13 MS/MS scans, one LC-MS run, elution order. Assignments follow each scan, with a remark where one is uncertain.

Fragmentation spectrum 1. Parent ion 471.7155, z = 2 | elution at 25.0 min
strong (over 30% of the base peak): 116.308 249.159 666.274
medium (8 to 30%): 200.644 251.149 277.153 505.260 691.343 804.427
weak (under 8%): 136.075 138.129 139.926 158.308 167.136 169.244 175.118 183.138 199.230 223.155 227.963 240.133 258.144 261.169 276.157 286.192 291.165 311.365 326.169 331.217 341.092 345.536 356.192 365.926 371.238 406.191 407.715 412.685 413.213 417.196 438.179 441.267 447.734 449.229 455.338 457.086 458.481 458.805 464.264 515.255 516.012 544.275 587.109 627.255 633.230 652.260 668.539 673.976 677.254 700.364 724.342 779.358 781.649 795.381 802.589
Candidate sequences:
  YLC[+58.0055]VDGSK: 0.65
Peak labels: Imm-Y at 136.075, a2 at 249.159, b2 at 277.153, y3 at 291.165, y4 at 406.191, y5 at 505.260, b5 at 652.260, y6 at 666.274, y7 at 779.358

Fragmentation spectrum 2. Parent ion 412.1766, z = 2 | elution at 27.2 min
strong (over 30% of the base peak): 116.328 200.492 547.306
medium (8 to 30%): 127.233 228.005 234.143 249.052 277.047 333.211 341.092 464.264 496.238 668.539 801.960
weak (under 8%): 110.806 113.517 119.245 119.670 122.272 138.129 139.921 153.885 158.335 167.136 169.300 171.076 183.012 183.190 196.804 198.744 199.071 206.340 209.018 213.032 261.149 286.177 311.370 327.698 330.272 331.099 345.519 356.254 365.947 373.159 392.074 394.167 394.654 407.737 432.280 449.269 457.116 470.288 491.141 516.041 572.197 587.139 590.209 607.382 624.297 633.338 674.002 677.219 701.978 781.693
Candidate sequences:
  DC[+58.0055]DVVSK: 0.35
Peak labels: y2 at 234.143, a2 at 249.052, b2 at 277.047, y3 at 333.211, b3 at 392.074, y4 at 432.280, b4 at 491.141, y5 at 547.306, b5-H2O at 572.197, b5 at 590.209

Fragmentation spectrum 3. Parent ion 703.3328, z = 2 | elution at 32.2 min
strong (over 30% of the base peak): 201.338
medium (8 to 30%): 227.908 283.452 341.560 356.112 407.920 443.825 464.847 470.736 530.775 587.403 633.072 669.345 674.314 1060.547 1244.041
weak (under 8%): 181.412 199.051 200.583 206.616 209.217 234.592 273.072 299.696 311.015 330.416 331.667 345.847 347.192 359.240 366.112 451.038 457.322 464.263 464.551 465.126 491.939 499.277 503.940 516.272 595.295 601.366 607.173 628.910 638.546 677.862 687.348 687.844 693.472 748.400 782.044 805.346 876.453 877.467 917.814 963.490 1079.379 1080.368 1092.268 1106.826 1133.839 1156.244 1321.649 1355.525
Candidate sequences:
  TDEPSGAM[Oxidation]LEALR: 0.90
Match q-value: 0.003
Termini: one end was not made by the enzyme
Peak labels: y3 at 359.240, y10++ at 530.775, y11++ at 595.295, y5 at 601.366, y6 at 748.400, y8 at 876.453, y9 at 963.490, y10 at 1060.547

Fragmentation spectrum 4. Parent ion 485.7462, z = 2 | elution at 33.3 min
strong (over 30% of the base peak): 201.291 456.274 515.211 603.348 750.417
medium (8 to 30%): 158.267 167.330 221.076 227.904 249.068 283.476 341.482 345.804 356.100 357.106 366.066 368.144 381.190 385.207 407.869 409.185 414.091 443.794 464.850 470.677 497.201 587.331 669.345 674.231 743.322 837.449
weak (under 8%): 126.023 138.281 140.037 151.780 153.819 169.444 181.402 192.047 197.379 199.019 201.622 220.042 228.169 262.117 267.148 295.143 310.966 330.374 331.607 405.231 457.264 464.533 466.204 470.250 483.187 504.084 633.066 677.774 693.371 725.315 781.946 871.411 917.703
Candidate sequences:
  VKEVFFSD: 0.99
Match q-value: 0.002
Termini: one end was not made by the enzyme
Peak labels: y2 at 221.076, b2 at 228.169, y3 at 368.144, y4-H2O at 497.201, y4 at 515.211, b5 at 603.348, y6-H2O at 725.315, y6 at 743.322, b6 at 750.417, b7 at 837.449, y7 at 871.411

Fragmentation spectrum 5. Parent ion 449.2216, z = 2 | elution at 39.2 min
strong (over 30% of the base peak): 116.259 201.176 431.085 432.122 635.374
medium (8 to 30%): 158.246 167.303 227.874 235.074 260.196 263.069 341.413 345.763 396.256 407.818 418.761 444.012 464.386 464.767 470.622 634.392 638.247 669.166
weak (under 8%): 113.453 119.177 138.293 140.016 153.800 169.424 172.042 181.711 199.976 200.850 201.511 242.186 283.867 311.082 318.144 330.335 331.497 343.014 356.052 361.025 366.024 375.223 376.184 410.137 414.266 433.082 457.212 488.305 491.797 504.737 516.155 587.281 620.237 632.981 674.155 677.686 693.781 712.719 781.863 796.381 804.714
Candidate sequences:
  TC[+58.0055]FLN[+0.9840]LK: 0.75
Peak labels: a2 at 235.074, y2-H2O at 242.186, y2 at 260.196, b2 at 263.069, y3 at 375.223, int FLN[+0.9840] at 376.184, b3 at 410.137, y4 at 488.305, b5-H2O at 620.237, y5 at 635.374, b5 at 638.247, y6 at 796.381

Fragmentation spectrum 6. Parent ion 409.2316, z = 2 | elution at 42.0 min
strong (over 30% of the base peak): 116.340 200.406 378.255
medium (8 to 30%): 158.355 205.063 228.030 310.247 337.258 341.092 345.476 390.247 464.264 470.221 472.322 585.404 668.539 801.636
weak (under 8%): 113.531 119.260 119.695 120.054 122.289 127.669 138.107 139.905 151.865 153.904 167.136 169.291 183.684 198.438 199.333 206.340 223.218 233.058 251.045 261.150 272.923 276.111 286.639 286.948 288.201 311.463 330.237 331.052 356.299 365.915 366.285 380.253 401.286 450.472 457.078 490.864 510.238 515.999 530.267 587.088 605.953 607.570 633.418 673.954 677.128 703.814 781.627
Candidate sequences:
  AC[+58.0055]LALLR: 0.50
Peak labels: a2 at 205.063, b2 at 233.058, y2 at 288.201, y3 at 401.286, y4 at 472.322, b5 at 530.267, y5 at 585.404

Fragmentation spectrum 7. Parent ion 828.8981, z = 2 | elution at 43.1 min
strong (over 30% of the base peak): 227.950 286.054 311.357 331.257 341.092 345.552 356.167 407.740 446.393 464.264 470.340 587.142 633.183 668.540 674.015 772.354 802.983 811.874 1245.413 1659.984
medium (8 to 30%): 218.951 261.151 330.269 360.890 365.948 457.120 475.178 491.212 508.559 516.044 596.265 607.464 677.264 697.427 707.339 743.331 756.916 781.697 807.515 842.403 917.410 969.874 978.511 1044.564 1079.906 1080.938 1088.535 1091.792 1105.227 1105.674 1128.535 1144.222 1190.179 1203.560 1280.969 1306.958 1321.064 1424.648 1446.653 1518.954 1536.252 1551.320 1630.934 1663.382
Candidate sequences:
  IPNQ[Deamidated]DFVVFQ[Deamidated]EYR: 0.45
  IPN[Deamidated]QDFVVFQ[Deamidated]EYR: 0.45
Same sequence; the site is what is uncertain.
Peak labels (best match): y4 at 596.265, y5 at 743.331, y12++ at 772.354, y6 at 842.403, y8 at 1088.535, y9 at 1203.560, y11 at 1446.653

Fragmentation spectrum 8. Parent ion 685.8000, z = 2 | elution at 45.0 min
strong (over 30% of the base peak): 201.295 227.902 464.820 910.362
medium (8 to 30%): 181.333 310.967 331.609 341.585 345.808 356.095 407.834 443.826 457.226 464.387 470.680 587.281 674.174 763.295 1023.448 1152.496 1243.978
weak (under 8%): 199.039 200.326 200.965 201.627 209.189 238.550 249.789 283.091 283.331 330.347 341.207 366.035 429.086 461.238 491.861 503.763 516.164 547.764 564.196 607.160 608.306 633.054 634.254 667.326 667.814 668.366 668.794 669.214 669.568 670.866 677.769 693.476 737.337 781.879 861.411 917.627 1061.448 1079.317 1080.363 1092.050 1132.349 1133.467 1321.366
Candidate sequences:
  AFEIFQ[+0.9840]C[+58.0055]YYK: 0.85
Peak labels: b4 at 461.238, b5 at 608.306, y4 at 634.254, y5 at 763.295, y6 at 910.362, y7 at 1023.448, y8 at 1152.496

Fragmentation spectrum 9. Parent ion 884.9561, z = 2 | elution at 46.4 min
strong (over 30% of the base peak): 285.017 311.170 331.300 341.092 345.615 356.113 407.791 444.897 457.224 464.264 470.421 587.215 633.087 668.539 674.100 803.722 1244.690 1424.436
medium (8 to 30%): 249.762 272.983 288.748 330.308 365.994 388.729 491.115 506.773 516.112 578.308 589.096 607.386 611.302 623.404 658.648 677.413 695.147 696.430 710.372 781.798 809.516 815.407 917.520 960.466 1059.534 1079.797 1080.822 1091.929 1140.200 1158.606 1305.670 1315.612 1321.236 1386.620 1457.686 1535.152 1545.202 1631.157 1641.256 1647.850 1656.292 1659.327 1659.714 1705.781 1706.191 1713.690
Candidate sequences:
  VLVAAN[Deamidated]FDEVVFDTTK: 0.75
Peak labels: y5 at 611.302, y6 at 710.372, b9 at 960.466, b10 at 1059.534, b11 at 1158.606, b12 at 1305.670, y11 at 1315.612, y13 at 1457.686

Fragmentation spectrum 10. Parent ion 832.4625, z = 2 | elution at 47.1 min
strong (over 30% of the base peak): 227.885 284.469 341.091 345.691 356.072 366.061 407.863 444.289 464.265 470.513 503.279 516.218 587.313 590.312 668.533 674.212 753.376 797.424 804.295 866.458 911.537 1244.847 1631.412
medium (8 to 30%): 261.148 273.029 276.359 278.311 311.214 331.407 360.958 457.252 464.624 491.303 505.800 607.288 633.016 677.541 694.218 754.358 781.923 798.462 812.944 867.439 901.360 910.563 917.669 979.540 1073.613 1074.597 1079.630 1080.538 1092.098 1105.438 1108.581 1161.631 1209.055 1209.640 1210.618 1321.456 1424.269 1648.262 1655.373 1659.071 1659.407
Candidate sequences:
  ILEVTQ[Deamidated]ILYSNIQ[Deamidated]K: 0.80
  ILEVTQ[Deamidated]ILYSN[Deamidated]IQK: 0.20
Same sequence; the site is what is uncertain.
Peak labels (best match): y4 at 503.279, y5 at 590.312, y6 at 753.376, b7 at 798.462, y7 at 866.458, b8 at 911.537, y8 at 979.540, b9 at 1074.597, y9 at 1108.581, b10 at 1161.631, y10 at 1209.640

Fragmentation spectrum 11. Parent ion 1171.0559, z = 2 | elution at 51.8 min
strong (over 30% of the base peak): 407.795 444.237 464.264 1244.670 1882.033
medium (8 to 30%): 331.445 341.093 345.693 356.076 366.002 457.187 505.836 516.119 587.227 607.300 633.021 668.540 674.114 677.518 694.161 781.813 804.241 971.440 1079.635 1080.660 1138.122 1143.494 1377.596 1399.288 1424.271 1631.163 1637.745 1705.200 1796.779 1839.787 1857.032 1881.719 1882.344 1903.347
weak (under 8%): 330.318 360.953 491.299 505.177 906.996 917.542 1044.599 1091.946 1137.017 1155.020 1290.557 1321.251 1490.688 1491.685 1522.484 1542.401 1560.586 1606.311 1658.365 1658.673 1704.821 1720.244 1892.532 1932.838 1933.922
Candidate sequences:
  LFGTDAVFLSFGDDKGFDFN[Deamidated]K: 0.30
Peak labels: y8 at 971.440, y10 at 1143.494, y11 at 1290.557, y12 at 1377.596, y13 at 1490.688, y13 isotope at 1491.685, y14 at 1637.745

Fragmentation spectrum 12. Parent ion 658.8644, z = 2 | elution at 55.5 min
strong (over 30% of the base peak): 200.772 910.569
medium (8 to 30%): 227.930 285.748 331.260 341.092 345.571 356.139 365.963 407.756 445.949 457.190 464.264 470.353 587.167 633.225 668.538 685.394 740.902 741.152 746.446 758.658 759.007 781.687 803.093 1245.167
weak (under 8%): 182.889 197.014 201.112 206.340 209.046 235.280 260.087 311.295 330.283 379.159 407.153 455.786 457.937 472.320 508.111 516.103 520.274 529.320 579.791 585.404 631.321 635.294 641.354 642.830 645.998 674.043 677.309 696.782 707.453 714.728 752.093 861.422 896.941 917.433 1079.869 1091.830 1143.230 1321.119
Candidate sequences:
  SGDFPDILALLR: 0.60
Peak labels: b3 at 260.087, a4 at 379.159, b4 at 407.153, y8++ at 455.786, y4 at 472.320, y9++ at 529.320, y5 at 585.404, y8 at 910.569

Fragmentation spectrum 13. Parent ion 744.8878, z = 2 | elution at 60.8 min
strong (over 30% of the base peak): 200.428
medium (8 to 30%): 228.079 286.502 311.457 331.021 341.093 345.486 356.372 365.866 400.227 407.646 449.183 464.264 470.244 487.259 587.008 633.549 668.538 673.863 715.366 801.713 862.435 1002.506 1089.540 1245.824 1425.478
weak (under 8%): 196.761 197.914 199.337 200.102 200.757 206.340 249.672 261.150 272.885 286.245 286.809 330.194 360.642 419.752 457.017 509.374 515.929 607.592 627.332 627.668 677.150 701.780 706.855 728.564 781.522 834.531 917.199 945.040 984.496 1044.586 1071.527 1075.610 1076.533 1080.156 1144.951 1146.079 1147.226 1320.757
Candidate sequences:
  GLLEDVFN[Deamidated]LSPAGR: 0.50
Peak labels: y4 at 400.227, y5 at 487.259, b6 at 627.332, y7 at 715.366, y8 at 862.435, b9-H2O at 984.496, b9 at 1002.506, b10-H2O at 1071.527, y10 at 1076.533, b10 at 1089.540

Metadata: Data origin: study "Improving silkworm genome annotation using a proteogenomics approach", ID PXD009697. The specimen is from Bombyx mori. Proteolytic enzyme: trypsin. Source instrument: LTQ Orbitrap.